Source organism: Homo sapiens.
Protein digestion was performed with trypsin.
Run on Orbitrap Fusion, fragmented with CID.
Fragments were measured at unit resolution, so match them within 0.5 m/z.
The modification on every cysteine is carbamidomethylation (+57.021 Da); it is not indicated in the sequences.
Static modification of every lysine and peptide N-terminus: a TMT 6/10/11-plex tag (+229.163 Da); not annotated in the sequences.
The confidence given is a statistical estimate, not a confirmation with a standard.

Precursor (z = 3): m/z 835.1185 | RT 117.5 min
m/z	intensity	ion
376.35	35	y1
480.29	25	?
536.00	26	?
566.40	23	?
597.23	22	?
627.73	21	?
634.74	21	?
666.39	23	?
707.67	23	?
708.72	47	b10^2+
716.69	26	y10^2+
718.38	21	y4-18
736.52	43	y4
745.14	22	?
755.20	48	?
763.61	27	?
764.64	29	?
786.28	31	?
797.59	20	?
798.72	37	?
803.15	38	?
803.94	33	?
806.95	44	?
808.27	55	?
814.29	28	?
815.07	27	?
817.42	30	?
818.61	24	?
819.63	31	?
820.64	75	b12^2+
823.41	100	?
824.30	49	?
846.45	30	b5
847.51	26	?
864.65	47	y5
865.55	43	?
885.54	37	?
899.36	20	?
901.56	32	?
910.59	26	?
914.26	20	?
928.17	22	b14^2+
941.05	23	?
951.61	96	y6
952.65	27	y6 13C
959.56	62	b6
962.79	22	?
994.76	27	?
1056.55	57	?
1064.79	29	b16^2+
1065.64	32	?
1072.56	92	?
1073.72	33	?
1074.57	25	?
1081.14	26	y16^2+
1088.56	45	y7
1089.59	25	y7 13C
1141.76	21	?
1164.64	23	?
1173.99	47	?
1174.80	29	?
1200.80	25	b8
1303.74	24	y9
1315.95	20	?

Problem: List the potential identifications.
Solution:
  LTCLELIQNTHSQSCLK [99%]

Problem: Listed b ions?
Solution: b5, b6, b8, b10, b12, b14 and b16.